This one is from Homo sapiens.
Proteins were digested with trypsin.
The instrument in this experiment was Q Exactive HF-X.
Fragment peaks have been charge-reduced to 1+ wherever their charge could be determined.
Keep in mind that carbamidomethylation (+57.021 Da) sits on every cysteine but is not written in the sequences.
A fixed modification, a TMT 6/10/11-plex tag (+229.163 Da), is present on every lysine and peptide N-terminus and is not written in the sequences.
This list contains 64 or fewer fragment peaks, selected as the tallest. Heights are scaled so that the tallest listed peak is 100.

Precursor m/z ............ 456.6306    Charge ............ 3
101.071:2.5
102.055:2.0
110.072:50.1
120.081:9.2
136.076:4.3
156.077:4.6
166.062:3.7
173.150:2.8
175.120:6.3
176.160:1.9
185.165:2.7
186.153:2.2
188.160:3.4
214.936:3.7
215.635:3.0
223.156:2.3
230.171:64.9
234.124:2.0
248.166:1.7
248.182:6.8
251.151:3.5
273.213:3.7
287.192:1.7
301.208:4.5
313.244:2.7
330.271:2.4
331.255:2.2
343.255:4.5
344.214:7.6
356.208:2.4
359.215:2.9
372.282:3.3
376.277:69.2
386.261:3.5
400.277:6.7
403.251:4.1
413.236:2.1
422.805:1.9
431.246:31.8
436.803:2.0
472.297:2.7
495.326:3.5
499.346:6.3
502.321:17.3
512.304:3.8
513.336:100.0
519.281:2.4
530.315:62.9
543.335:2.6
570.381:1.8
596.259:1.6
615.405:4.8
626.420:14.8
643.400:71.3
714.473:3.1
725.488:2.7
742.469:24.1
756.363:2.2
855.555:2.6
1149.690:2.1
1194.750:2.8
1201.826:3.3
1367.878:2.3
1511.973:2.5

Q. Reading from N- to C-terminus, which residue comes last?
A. Lysine, symbol K.

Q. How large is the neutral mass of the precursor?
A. First m/z − 1.00728, then × 3: 1366.870 Da.

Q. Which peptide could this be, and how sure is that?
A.
  NSVLVIHK [99%]

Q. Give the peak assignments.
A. Imm-H 110.072 | int(IH-CO) 223.156 | cleaved tag 230.171 | int(IH) 251.151 | b1 344.214 | y1 376.277 | a2 403.251 | b2-H2O 413.236 | b2 431.246 | y2-H2O 495.326 | a3 502.321 | b3-H2O 512.304 | y2 513.336 | b3 530.315 | a4 615.405 | y3 626.420 | b4 643.400 | a5 714.473 | y4 725.488 | b5 742.469 | b6 855.555 | precursor 1367.878

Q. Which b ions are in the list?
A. b1, b2, b3, b4, b5 and b6.

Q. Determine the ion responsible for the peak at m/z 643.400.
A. The ion b4 gives the peak at m/z 643.400; it corresponds to the first 4 residues (NSVL), charge 1+.

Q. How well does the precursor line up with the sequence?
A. Calc. m/z 456.6307, error -0.2 ppm.

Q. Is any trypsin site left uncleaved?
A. No, none.